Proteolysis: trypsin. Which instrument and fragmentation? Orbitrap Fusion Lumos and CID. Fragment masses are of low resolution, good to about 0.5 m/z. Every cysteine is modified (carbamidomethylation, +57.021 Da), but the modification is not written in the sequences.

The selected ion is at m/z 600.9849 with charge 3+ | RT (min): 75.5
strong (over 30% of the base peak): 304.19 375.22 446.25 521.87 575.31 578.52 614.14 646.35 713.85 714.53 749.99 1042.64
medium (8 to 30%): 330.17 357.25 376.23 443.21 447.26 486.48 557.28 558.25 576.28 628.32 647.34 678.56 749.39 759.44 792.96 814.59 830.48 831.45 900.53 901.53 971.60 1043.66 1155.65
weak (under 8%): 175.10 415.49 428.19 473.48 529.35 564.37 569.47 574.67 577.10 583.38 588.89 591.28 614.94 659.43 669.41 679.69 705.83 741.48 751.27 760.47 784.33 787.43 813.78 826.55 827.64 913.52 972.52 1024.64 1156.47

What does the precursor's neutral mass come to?
1799.933 Da, which is the difference m/z − 1.00728 multiplied by 3.

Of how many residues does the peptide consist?
The peptide is 17 residues long.

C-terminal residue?
That is arginine (R).

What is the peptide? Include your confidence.
TDLIDTQLAALAEAAER
How sure: confident, 99%

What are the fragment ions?
y5 575.31, y6 646.35, b11^2 578.52, y3 375.22, b10 1042.64, y4 446.25, b12^2 614.14, y2 304.19, b10^2 521.87, b14^2 713.85, y6 isotope 647.34, b13^2 678.56, y5 isotope 576.28, b15^2 749.39, b10 isotope 1043.66, y7 759.44, b9^2 486.48, b4 443.21, y8 830.48, b9 971.60, y5-18 557.28, b8 900.53, b3 330.17, y4 isotope 447.26, y3-18 357.25, y3 isotope 376.23, y6-18 628.32, y15^2 792.96, y8 isotope 831.45, b11 1155.65, b7 787.43, b11-18^2 569.47, b11 isotope 1156.47, y4-18 428.19, y1 175.10, y7 isotope 760.47, y7-18 741.48, b13-18^2 669.41, b6 659.43, b10-18 1024.64, b9 isotope 972.52

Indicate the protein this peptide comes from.
Phosphoenolpyruvate-protein phosphotransferase (L860_09580, A0A9X5R305), residues 358 to 374; the same sequence is also encoded elsewhere (other genes: 1).